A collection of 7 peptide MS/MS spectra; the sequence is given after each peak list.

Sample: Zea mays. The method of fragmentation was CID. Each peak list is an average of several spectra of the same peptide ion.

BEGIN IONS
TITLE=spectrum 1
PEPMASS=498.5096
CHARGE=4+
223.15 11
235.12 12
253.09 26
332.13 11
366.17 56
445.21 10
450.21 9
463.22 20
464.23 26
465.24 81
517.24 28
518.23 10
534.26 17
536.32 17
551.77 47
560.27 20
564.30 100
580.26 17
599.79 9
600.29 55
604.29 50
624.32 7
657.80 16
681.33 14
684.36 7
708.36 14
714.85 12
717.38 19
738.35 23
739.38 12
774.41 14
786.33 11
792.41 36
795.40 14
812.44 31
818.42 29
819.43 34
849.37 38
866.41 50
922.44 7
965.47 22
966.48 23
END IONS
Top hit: IHDVVLDPHVQGFQQMK (prob. 99%)
Theoretical neutral mass: 1990.0095 Da
Cleavages seen: 11 of 16
Annotation: b5 = 564.30, b4 = 465.24, b3 = 366.17, y10^2 = 600.29, y7 = 866.41, y9^2 = 551.77, y7-17 = 849.37, b7 = 792.41, y4-17 = 517.24, internal HD = 253.09, y6 = 738.35, y8 13C = 966.48, y8 = 965.47, internal LDPH = 463.22, a5 = 536.32, y4 = 534.26, y11^2 = 657.80, y5 = 681.33, b7-18 = 774.41, internal PH = 235.12, a2 = 223.15

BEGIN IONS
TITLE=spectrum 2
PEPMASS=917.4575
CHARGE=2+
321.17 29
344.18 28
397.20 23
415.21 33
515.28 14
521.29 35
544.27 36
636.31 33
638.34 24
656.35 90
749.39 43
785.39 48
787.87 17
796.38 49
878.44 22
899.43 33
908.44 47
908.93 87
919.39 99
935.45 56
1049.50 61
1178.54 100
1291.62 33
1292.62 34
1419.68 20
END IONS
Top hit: IETAQIENGELDSLSSK (prob. 99%)
Theoretical neutral mass: 1832.9004 Da
Cleavages seen: 12 of 16
Annotation: y11 = 1178.54, b6 = 656.35, precursor-17^2 = 908.93, y10 = 1049.50, y9 = 935.45, y15^2 = 796.38, b7 = 785.39, precursor-18^2 = 908.44, y7 = 749.39, y5 = 521.29, y12 13C = 1292.62, y6 = 636.31, b8 = 899.43, b4 = 415.21, y12 = 1291.62, y3 = 321.17, b3 = 344.18, b6-18 = 638.34, b4-18 = 397.20, y8 = 878.44, y13 = 1419.68, y15-17^2 = 787.87

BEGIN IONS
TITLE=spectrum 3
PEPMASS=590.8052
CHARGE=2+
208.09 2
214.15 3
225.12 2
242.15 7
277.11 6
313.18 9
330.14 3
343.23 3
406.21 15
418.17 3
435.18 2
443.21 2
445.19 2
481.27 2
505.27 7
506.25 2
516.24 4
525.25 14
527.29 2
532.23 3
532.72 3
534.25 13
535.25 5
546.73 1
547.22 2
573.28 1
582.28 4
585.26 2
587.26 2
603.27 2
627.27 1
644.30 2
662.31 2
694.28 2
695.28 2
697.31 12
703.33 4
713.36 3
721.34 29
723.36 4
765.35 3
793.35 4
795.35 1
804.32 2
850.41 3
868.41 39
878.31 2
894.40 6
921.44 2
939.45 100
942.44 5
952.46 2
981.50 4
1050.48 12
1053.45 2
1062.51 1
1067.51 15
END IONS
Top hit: IQAFESVC[+57.0215]VK (prob. 99%)
Theoretical neutral mass: 1179.5958 Da
Cleavages seen: 6 of 9
Annotation: y8 = 939.45, y7 = 868.41, y6 = 721.34, y3 = 406.21, y9 = 1067.51, y9-18^2 = 525.25, y9^2 = 534.25, y9-17 = 1050.48, b3 = 313.18, y4 = 505.27, b2 = 242.15, internal FE = 277.11, precursor-17^2 = 582.28, y6-18 = 703.33, y7-18 = 850.41, a2 = 214.15, internal AFES = 435.18, b2-17 = 225.12, y8-18 = 921.44

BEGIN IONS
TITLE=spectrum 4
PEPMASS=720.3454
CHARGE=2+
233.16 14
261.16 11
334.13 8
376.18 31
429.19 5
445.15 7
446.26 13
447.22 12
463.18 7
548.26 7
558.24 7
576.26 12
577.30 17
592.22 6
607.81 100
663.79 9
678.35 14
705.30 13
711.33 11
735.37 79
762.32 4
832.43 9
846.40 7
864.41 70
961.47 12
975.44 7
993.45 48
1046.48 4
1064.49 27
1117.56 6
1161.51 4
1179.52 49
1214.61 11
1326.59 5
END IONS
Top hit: LFDAEEGTMSALR (prob. 99%)
Theoretical neutral mass: 1438.6762 Da
Cleavages seen: 9 of 12
Annotation: y7 = 735.37, y8 = 864.41, y11 = 1179.52, y9 = 993.45, b3 = 376.18, y10 = 1064.49, y5 = 577.30, y6 = 678.35, a2 = 233.16, b6 = 705.30, y4 = 446.26, b5 = 576.26, b4 = 447.22, precursor-18^2 = 711.33, b2 = 261.16, y12^2 = 663.79, internal FDA = 334.13, internal FDAE = 463.18, y9-18 = 975.44, y8-18 = 846.40, internal DAEE = 445.15, a5 = 548.26, y12 = 1326.59, y11-18 = 1161.51, b7 = 762.32, y10-18 = 1046.48

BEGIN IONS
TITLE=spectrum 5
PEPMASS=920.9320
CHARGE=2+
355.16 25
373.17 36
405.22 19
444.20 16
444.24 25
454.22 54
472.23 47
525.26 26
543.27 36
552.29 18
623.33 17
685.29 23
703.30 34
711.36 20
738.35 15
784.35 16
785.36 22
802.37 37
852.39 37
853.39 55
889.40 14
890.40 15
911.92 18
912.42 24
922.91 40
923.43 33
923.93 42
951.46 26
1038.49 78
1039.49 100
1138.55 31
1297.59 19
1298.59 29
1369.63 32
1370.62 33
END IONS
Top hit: GVDTVAC[+57.0215]VSVN[+0.9840]DAFVMR (prob. 99%)
Theoretical neutral mass: 1839.8495 Da
Cleavages seen: 12 of 16
Annotation: y9 = 1039.49, y7 = 853.39, b5-18 = 454.22, b5 = 472.23, b8 = 802.37, b4 = 373.17, b6 = 543.27, b7 = 703.30, y12 13C = 1370.62, y12 = 1369.63, y10 = 1138.55, y11 = 1298.59, b6-18 = 525.26, a5 = 444.24, b4-18 = 355.16, precursor-17^2 = 912.42, y14^2 = 785.36, y3 = 405.22, y4 = 552.29, precursor-18^2 = 911.92, y5 = 623.33, b8-18 = 784.35, b9 13C = 890.40, y6 = 738.35, b9 = 889.40

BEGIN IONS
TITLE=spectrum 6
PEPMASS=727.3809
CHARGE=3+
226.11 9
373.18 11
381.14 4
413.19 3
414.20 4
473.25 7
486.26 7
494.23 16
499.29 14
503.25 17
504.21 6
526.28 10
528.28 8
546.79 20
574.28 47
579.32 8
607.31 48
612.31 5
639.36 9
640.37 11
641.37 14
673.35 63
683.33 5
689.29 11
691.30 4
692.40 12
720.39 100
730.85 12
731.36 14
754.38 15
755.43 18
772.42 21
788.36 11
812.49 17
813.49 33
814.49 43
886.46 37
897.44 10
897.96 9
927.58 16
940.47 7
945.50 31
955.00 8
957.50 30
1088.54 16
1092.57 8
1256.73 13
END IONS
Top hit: HGDALLLPQFMANVVAAEGAR (prob. 99%)
Theoretical neutral mass: 2179.1208 Da
Cleavages seen: 12 of 20
Annotation: b7 = 720.39, y7 = 673.35, b6 = 607.31, y6 = 574.28, y9 = 886.46, b9 = 945.50, y10 = 957.50, y8 = 772.42, b10^2 = 546.79, y5 = 503.25, y11 = 1088.54, b5 = 494.23, b14^2 = 754.38, y14^2 13C = 731.36, a7 = 692.40, y14^2 = 730.85, internal PQF = 373.18, internal PQFMAN = 689.29, internal PQ = 226.11, b10 = 1092.57, a6 = 579.32, internal LPQF = 486.26, b9^2 = 473.25, y10-17 = 940.47, internal PQFM = 504.21, b11^2 = 612.31, b4 = 381.14, y4-18 = 414.20

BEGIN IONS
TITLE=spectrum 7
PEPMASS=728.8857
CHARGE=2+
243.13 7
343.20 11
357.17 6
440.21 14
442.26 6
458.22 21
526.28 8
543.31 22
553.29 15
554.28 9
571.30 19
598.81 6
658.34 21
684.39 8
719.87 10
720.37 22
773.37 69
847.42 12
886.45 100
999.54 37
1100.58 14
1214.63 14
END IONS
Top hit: LENTLLDDSIAPR (prob. 99%)
Theoretical neutral mass: 1455.7569 Da
Cleavages seen: 8 of 12
Annotation: y8 = 886.45, y7 = 773.37, y9 = 999.54, y5 = 543.31, precursor-17^2 = 720.37, y6 = 658.34, b4 = 458.22, b5 = 571.30, b5-18 = 553.29, b4-18 = 440.21, y10 = 1100.58, y11 = 1214.63, y3 = 343.20, precursor-18^2 = 719.87, b5-18 13C = 554.28, b6 = 684.39, b2 = 243.13, b3 = 357.17, y11-18^2 = 598.81, internal NTLL = 442.26